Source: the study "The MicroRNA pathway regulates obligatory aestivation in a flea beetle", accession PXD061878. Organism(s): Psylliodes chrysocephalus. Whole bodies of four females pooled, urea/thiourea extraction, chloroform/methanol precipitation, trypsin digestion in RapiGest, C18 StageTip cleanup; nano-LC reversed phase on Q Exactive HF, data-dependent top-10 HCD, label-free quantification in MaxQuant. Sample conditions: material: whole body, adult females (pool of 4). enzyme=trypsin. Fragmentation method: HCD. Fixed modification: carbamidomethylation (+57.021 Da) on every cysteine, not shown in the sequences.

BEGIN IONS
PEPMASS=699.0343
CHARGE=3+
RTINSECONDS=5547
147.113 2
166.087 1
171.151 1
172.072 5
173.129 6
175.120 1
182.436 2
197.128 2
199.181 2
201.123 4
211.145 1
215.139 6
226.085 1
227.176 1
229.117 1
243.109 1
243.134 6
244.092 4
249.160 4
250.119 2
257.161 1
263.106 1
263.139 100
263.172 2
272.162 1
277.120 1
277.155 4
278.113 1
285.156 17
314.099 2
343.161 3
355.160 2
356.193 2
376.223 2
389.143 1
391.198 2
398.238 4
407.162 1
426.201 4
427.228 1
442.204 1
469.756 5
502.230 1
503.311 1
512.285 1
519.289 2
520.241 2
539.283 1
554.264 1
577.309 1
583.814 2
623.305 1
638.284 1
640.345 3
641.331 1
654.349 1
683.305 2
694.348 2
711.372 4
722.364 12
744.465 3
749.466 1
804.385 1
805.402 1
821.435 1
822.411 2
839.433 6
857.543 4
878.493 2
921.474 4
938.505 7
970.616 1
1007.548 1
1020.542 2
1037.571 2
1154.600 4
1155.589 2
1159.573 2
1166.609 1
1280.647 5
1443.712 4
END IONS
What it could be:
1. NGILNQAQVVENYLYIPF | 0.99
Formula: C98H147N23O28 | Monoisotopic mass: 2094.0786 Da | Cleavages seen: 16 of 17 | Source protein: Apolipophorin (PSYICH_LOCUS3168, A0A9P0CET2) | Position in protein: 225-242 | Termini: one end was not made by the enzyme
Peaks accounted for: 166.09 is y1, 172.07 is b2, 199.18 is int. IL-CO, 201.12 is int. VE-CO, 211.15 is int. IP, 227.18 is int. IL, 229.12 is int. VE, 243.11 is int. NQ, 244.09 is int. EN, 249.16 is int. YL-CO, 250.12 is int. NY-CO, 257.16 is a3, 263.14 is y2, 277.16 is int. YL, 278.11 is int. NY, 285.16 is b3, 343.16 is int. VEN, 356.19 is int. LNQ, 376.22 is y3, 391.20 is int. NYL, 398.24 is b4, 427.23 is int. LNQA, 442.20 is int. NQAQ, 512.29 is b5, 520.24 is int. ENYL, 539.28 is y4, 554.26 is int. NYLY, 623.31 is b6-NH3, 640.35 is b6, 694.35 is b7-NH3, 711.37 is b7, 821.44 is b8-H2O, 822.41 is b8-NH3, 839.43 is b8, 921.47 is b9-NH3, 938.51 is b9, 1020.54 is b10-NH3, 1037.57 is b10, 1166.61 is b11, 1280.65 is b12, 1443.71 is b13